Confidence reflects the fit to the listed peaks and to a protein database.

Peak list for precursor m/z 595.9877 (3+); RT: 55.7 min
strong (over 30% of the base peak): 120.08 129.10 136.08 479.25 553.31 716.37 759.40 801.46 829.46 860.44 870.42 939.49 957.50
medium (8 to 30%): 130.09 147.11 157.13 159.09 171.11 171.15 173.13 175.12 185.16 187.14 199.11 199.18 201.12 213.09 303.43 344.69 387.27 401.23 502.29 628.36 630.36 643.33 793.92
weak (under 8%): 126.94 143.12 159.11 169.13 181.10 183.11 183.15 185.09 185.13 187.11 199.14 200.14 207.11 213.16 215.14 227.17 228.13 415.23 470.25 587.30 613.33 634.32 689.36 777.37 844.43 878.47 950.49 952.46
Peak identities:
y1+ +R	175.12
y3+ +VL	387.27
y4+ +D	502.29
y5+ +Q	630.36
y6+ +E	759.40
y7+ +T	860.44
y8+ +P	957.50
y8++	479.25
b2+ +LA	185.13
b5+ +RPD	553.31
b6+ +Y	716.37
b7+ +L	829.46
b7++	415.23
y5-NH3+	613.33
y8-H2O+	939.49
y8-H2O++	470.25
b11-NH3++	634.32
a2+	157.13
a7+	801.46
int(PT-CO)	171.11
int(PT-H2O)	181.10
int(PD-CO)	185.09
int(VL-CO)	185.16
int(PT)	199.11
int(PD)	213.09
int(VL)	213.16
imm(Y)	136.08
What it could be:
1. LARPDYLPTEQDVLR (prob. 0.99)
Mass error: -0.5 ppm; Explained intensity: 63%; Bonds covered: 10 of 14; Stretches of unproven order: L1-A2, R3-D5, V13-L14

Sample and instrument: Enzyme used for proteolysis: trypsin. Note that fragmentation was by HCD.